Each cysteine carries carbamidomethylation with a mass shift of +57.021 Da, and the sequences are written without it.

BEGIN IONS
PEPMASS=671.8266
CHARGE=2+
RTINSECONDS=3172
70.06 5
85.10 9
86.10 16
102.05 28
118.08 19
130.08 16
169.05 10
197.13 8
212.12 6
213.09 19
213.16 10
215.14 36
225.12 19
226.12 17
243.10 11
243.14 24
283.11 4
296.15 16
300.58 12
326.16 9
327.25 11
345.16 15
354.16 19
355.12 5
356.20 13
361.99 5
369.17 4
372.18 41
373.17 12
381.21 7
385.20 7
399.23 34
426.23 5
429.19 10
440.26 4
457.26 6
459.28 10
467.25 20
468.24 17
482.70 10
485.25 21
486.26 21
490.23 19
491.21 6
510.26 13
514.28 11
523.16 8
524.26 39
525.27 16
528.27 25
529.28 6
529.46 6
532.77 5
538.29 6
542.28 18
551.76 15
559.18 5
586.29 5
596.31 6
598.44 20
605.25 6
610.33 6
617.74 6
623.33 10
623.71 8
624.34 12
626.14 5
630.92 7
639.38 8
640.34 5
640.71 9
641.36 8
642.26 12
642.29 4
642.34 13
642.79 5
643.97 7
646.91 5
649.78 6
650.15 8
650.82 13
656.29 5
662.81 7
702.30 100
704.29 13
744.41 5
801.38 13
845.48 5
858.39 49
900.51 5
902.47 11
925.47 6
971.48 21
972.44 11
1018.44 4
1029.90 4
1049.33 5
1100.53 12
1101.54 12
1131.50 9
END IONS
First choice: EIEIGVPDEEGR (prob. 0.99)
PTMs: none | Formula: C56H91N15O23 | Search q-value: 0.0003
Fragment ions:
86.10 imm L/I
102.05 a1
215.14 a2
225.12 b2-H2O
243.14 b2
354.16 b3-H2O
372.18 b3
467.25 b4-H2O
490.23 y4
524.26 b5-H2O
542.28 b5
605.25 y5
623.33 b6-H2O
641.36 b6
662.81 prec-H2O 2+
702.30 y6
801.38 y7
858.39 y8
971.48 y9
1100.53 y10
1101.54 y10 13C

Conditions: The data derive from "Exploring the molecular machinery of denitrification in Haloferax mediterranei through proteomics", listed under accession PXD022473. Species of origin: Haloferax mediterranei ATCC 33500. The study characterises the membrane proteome of the haloarchaeon Haloferax mediterranei grown anaerobically with nitrate (denitrifying conditions). Membranes were solubilised with Triton X-100 into micelles, which were enriched for denitrification enzymes by two anion-exchange chromatography steps, and the crude extract and eluates were analysed by LC-MS/MS. Sample conditions: strain: R-4 (ATCC 33500); material: membrane fraction (detergent micelles); genotype: wild type; treatment: anaerobic with 50 mM nitrate (denitrifying); time: 6 days anaerobic incubation; medium: 20% salt water with 0.5% yeast extract; extract: Triton X-100 solubilised membrane proteins; method: reversed-phase peptide LC, positive ESI QTOF, Auto MS/MS. The digestion used trypsin. Acquired with CID fragmentation.